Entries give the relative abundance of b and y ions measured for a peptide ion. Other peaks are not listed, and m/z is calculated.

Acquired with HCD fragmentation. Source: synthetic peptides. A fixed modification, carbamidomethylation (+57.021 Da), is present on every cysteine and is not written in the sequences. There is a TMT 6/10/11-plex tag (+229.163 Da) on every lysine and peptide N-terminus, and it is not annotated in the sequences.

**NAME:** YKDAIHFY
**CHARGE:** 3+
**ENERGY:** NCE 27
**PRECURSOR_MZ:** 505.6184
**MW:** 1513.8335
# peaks
182.08 4.0 y1
329.15 22.0 y2
433.26 11.0 b3++
466.21 4.0 y3
468.78 13.0 b4++
525.32 92.0 b5++
593.85 100.0 b6++
650.33 1.0 y5
667.39 2.0 b7++
936.56 1.0 b4
1049.64 5.0 b5
//

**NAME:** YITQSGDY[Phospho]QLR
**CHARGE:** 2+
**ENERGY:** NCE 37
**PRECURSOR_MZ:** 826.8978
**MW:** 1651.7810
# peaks
175.12 58.0 y1
288.20 10.0 y2
393.23 100.0 b1
416.26 5.0 y3
506.32 47.0 b2
607.37 23.0 b3
659.29 51.0 y4
735.42 22.0 b4
774.32 3.0 y5
822.46 12.0 b5
831.34 12.0 y6
879.48 5.0 b6
918.37 15.0 y7
994.50 36.0 b7
1046.43 1.0 y8
1147.48 21.0 y9
1237.53 5.0 b8
1260.56 13.0 y10
1365.59 4.0 b9
1478.68 8.0 b10
//

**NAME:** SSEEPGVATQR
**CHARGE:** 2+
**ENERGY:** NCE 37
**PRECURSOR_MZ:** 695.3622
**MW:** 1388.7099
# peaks
175.12 47.1 y1
303.18 5.9 y2
317.20 23.5 b1
404.23 14.7 b2
475.26 8.8 y4
493.75 2.9 y9++
533.28 41.2 b3
574.33 2.9 y5
631.35 4.4 y6
662.32 95.6 b4
728.40 100.0 y7
759.37 4.4 b5
816.39 45.6 b6
857.45 22.1 y8
915.46 32.3 b7
986.50 32.3 b8
1073.52 20.6 y10
1087.55 10.3 b9
//

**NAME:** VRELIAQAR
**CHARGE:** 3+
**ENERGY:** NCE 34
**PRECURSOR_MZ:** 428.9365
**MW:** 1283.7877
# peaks
175.12 40.0 y1
223.13 3.0 y4++
243.17 27.0 b2++
246.16 9.0 y2
279.67 2.0 y5++
307.69 25.0 b3++
329.24 8.0 b1
364.24 14.0 b4++
374.21 20.0 y3
420.78 23.0 b5++
445.25 100.0 y4
456.30 35.0 b6++
478.79 4.0 y8++
520.33 62.0 b7++
555.85 27.0 b8++
558.34 36.0 y5
614.38 1.0 b3
671.42 16.0 y6
727.47 2.0 b4
800.46 9.0 y7
840.55 1.0 b5
911.59 4.0 b6
//

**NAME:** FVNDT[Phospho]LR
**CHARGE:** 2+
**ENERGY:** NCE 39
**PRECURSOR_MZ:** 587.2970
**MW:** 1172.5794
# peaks
175.12 100.0 y1
288.20 62.0 y2
377.24 46.0 b1
476.31 33.0 b2
590.35 26.0 b3
705.38 50.0 b4
//

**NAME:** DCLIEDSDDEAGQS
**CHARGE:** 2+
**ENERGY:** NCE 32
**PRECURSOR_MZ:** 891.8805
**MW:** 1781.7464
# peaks
106.05 2.0 y1
234.11 11.0 y2
291.13 5.0 y3
345.20 9.0 b1
362.17 3.0 y4
505.23 15.0 b2
618.31 58.0 b3
731.40 100.0 b4
860.44 62.0 b5
975.47 50.0 b6
1062.50 13.0 b7
1177.52 24.0 b8
1292.55 37.0 b9
1421.59 31.0 b10
1492.63 16.0 b11
1549.65 8.0 b12
//

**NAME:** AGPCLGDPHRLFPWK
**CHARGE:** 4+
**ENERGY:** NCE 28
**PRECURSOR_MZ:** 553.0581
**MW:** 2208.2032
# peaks
120.08 10.0 F immonium
301.21 2.0 b1
330.21 23.0 y3++
358.23 27.0 b2
359.23 4.0 y6+++
376.28 25.0 y1
403.74 2.0 y4++
404.91 2.0 y7+++
430.89 8.0 b10+++
437.26 25.0 y8+++
455.28 2.0 b3
468.59 7.0 b11+++
494.61 2.0 y10+++
517.61 5.0 b12+++
532.31 1.0 y11+++
538.33 5.0 y6++
549.96 2.0 b13+++
562.36 17.0 y2
606.86 9.0 y7++
615.31 46.0 b4
645.83 8.0 b10++
655.39 100.0 y8++
659.41 38.0 y3
702.37 8.0 b11++
712.90 9.0 y9++
728.40 4.0 b5
741.41 40.0 y10++
775.91 17.0 b12++
785.42 4.0 b6
797.96 14.0 y11++
806.48 2.0 y4
877.97 3.0 y12++
900.44 28.0 b7
919.56 1.0 y5
//

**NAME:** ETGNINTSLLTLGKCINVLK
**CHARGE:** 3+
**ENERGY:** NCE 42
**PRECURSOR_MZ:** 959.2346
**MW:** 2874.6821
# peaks
359.21 72.0 b1
376.28 100.0 y1
460.26 28.0 b2
489.36 53.0 y2
517.28 26.0 b3
588.43 20.0 y3
631.32 100.0 b4
666.93 4.0 y7++
695.44 12.0 y8++
702.47 30.0 y4
744.41 44.0 b5
751.98 5.0 y9++
815.56 12.0 y5
858.45 28.0 b6
859.04 3.0 y11++
951.06 4.0 b14++
975.59 14.0 y6
1009.63 3.0 y14++
1031.07 5.0 b15++
1046.53 19.0 b8
1144.64 5.0 b17++
1159.62 13.0 b9
1272.70 9.0 b10
1332.84 2.0 y7
1373.75 4.0 b11
1389.87 7.0 y8
1502.95 3.0 y9
//

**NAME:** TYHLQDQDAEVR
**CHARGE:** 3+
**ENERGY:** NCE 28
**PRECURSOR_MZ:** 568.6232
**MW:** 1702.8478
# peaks
175.12 18.0 y1
274.19 71.0 y2
316.17 100.0 b3++
331.22 4.0 b1
372.72 44.0 b4++
403.23 6.0 y3
436.75 59.0 b5++
474.27 27.0 y4
480.72 7.0 y8++
494.26 66.0 b6++
537.26 16.0 y9++
558.29 19.0 b7++
589.29 25.0 y5
605.79 4.0 y10++
615.80 38.0 b8++
631.34 87.0 b3
651.32 15.0 b9++
715.84 54.0 b10++
717.35 35.0 y6
744.42 24.0 b4
832.38 78.0 y7
960.44 47.0 y8
1073.52 8.0 y9
//

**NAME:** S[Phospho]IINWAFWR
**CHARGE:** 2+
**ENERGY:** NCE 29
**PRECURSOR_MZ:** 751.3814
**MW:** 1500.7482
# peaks
175.12 80.0 y1
361.20 27.0 y2
397.17 100.0 b1
508.27 27.0 y3
510.25 9.0 b2
579.30 33.0 y4
623.34 44.0 b3
737.38 39.0 b4
765.38 31.0 y5
879.43 54.0 y6
923.46 17.0 b5
992.51 41.0 y7
994.50 28.0 b6
1105.59 50.0 y8
1141.56 22.0 b7
1327.64 9.0 b8
//

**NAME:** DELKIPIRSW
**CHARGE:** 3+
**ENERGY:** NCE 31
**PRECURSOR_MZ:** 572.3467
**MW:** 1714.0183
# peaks
205.10 10.0 y1
292.13 11.0 y2
345.20 17.0 b1
448.23 3.0 y3
472.79 48.0 b4++
474.24 11.0 b2
529.34 100.0 b5++
564.86 7.0 y7++
577.86 8.0 b6++
621.40 26.0 y8++
634.40 32.0 b7++
658.37 33.0 y5
685.92 53.0 y9++
771.45 21.0 y6
//

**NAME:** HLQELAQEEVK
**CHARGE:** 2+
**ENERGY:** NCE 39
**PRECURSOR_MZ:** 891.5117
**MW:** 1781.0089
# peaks
367.23 100.0 b1
376.28 68.0 y1
425.75 4.0 b5++
475.34 33.0 y2
480.31 51.0 b2
604.39 22.0 y3
608.37 30.0 b3
733.43 21.0 y4
737.41 56.0 b4
850.50 36.0 b5
861.49 21.0 y5
921.54 25.0 b6
932.53 32.0 y6
1045.61 20.0 y7
1049.59 14.0 b7
1174.65 14.0 y8
1178.64 14.0 b8
1302.71 16.0 y9
1307.68 14.0 b9
1406.75 7.0 b10
1415.79 18.0 y10
//

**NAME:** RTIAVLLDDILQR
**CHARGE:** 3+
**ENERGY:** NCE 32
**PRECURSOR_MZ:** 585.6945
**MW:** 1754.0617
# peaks
175.12 18.0 y1
193.64 2.0 b1++
244.16 5.0 b2++
300.71 3.0 b3++
303.18 5.0 y2
336.22 13.0 b4++
385.76 33.0 b5++
416.26 14.0 y3
436.75 2.0 y7++
442.30 60.0 b6++
493.29 2.0 y8++
498.84 34.0 b7++
529.35 41.0 y4
556.36 51.0 b8++
613.87 100.0 b9++
644.37 37.0 y5
670.41 26.0 b10++
671.44 8.0 b4
726.95 11.0 b11++
759.40 57.0 y6
770.51 18.0 b5
790.98 7.0 b12++
872.48 40.0 y7
883.59 14.0 b6
985.57 15.0 y8
1084.64 3.0 y9
1155.67 2.0 y10
1226.73 3.0 b9
1268.76 2.0 y11
//